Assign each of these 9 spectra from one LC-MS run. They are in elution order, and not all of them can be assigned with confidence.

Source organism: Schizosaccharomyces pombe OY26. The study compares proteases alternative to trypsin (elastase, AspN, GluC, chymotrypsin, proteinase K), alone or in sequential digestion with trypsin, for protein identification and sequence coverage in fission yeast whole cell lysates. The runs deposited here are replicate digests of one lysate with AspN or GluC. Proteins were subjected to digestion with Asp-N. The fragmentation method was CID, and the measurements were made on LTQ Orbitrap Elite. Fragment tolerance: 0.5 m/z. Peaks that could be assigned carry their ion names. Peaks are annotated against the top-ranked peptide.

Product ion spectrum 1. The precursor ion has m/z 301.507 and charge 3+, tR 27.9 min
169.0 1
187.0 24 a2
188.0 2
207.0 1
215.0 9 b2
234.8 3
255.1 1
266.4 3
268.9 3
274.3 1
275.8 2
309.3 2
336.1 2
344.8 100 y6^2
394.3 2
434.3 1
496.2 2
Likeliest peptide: DVARSKVQ - 0.95
Backbone bonds with an ion: 1 of 7
Residues whose order the peaks leave open: D1-V2, A3-Q8

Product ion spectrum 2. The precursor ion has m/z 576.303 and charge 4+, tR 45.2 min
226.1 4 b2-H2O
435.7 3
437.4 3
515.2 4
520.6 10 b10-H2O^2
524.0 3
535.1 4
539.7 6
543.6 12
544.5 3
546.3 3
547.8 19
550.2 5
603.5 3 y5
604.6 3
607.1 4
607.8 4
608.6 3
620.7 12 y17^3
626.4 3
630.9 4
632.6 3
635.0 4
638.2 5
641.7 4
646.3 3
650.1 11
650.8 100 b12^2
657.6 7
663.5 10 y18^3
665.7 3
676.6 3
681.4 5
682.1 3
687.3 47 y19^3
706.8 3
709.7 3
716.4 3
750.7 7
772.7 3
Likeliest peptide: DKAESKVNEGKNEAAKVVKEE - 0.90
Backbone bonds with an ion: 5 of 20
Residues whose order the peaks leave open: D1-K2, S5-N12, E13-K16, V17-E21

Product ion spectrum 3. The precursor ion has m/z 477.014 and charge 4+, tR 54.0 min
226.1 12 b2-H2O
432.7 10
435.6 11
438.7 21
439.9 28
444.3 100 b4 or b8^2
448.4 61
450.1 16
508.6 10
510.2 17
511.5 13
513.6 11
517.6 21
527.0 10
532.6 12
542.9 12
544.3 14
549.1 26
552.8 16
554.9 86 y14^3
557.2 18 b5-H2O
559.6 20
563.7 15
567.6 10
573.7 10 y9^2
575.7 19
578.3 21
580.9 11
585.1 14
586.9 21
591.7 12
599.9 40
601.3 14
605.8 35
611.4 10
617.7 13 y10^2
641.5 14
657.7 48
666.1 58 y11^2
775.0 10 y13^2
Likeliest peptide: DKLSMPSKNFVQRKLN - 0.95
Backbone bonds with an ion: 5 of 15
Residues whose order the peaks leave open: D1-K2, S4-M5, K8-N16

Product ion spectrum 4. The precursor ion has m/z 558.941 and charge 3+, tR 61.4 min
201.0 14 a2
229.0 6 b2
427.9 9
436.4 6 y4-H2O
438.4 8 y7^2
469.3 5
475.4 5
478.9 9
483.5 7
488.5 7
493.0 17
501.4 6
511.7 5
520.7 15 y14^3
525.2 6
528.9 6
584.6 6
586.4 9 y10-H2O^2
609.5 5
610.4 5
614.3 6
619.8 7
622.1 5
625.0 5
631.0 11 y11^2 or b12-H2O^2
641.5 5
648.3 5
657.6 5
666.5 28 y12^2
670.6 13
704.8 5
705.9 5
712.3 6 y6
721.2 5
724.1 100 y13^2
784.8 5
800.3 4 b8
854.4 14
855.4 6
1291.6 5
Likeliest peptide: DLDAARSAYEEGLKH - 0.90
Backbone bonds with an ion: 5 of 14
Residues whose order the peaks leave open: A4-A8, E10-H15

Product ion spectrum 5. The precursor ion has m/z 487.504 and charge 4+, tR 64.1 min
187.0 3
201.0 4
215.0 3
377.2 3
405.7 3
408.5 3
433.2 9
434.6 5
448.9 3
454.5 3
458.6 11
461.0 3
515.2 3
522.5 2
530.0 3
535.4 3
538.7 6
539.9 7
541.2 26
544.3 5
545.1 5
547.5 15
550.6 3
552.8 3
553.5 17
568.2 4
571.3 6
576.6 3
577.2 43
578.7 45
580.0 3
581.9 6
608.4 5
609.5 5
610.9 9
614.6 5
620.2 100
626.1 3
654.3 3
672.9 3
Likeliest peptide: no confident match

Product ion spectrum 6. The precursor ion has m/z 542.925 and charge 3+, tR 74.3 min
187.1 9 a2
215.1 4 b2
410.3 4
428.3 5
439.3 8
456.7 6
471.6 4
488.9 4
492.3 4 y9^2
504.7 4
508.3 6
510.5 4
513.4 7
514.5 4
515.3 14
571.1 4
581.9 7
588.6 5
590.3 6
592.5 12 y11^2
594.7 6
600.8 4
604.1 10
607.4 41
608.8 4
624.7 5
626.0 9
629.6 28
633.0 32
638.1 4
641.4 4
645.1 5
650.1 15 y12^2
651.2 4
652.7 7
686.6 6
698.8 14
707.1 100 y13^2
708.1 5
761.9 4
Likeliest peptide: DVNDEAALEKAVSEH - 0.95
Backbone bonds with an ion: 4 of 14
Residues whose order the peaks leave open: D1-V2, E5-A6, A7-H15

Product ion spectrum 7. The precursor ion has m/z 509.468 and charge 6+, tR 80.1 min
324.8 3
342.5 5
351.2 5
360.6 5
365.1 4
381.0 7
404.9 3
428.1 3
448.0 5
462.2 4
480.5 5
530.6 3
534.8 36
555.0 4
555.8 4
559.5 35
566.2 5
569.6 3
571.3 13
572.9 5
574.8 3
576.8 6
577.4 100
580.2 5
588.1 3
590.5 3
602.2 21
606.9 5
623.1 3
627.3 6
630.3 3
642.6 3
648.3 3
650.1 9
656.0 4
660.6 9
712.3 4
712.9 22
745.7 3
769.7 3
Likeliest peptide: no confident match

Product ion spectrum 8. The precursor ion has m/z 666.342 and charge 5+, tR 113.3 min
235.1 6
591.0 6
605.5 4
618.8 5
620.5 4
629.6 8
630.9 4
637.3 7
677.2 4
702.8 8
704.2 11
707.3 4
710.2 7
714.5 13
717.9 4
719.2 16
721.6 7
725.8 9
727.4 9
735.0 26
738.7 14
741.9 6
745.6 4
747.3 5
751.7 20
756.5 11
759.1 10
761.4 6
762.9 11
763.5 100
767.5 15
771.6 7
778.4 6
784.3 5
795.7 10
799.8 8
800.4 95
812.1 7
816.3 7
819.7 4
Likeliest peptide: none found

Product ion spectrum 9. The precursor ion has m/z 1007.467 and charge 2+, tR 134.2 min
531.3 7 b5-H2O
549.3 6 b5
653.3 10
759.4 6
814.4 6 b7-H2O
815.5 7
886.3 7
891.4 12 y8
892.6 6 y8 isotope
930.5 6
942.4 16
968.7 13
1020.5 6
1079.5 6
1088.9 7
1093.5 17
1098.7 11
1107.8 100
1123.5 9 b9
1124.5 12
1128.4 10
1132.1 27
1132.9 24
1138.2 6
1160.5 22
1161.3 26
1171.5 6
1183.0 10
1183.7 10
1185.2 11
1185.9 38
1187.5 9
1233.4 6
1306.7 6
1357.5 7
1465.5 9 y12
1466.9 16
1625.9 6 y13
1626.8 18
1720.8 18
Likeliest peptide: DSSVC(+57.02)PWYQGPSLLEYL - 0.65